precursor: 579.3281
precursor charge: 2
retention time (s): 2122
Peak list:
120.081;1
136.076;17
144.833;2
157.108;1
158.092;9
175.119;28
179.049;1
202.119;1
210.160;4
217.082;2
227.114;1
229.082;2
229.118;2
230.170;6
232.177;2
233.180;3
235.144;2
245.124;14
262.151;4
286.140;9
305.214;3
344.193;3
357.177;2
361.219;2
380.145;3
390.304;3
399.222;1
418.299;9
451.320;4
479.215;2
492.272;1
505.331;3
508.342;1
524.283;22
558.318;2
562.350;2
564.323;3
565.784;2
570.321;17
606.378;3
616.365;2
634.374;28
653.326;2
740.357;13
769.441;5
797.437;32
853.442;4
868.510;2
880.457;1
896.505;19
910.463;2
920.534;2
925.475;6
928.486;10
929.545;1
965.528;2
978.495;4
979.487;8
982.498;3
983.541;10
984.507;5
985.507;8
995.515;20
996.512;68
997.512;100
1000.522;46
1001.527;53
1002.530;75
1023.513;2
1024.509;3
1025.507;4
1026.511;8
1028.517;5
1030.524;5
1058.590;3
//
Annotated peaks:
175.119,y(1) +R
262.151,y(2) +S
361.219,y(3) +V
524.283,y(4) +Y
653.326,y(5) +E
740.357,y(6) +S
418.299,b(1) +[TMTpro]-L
505.331,b(2) +S
634.374,b(3) +E
797.437,b(4) +Y
896.505,b(5) +V
983.541,b(6) +S
157.108,y(1)-H2O
158.092,y(1)-NH3
245.124,y(2)-NH3
344.193,y(3)-NH3
616.365,b(3)-H2O
965.528,b(6)-H2O
390.304,a(1)
606.378,a(3)
769.441,a(4)
868.510,a(5)
570.321,p-H2O 2+
380.145,internal SEY
479.215,internal SEYV
136.076,imm(Y)
305.214,intact tag
Proposed sequence: [TMTpro]-LSEYVSR (0.99)
Precursor error: +0.3 ppm
Cleavages seen: 6 of 6
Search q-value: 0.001
Source protein: Heat shock protein HSP 90-beta (Hsp90ab1, P11499)
Peptide ends: one end was not made by the enzyme

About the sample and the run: Species: Mus musculus. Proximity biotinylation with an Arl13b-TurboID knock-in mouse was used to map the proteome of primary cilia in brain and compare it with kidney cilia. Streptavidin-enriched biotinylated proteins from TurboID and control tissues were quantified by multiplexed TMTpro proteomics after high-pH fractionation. Conditions of this sample: extract: streptavidin-enriched biotinylated proteins; fraction: fraction 4. Cleaved with trypsin. Fragmented by HCD.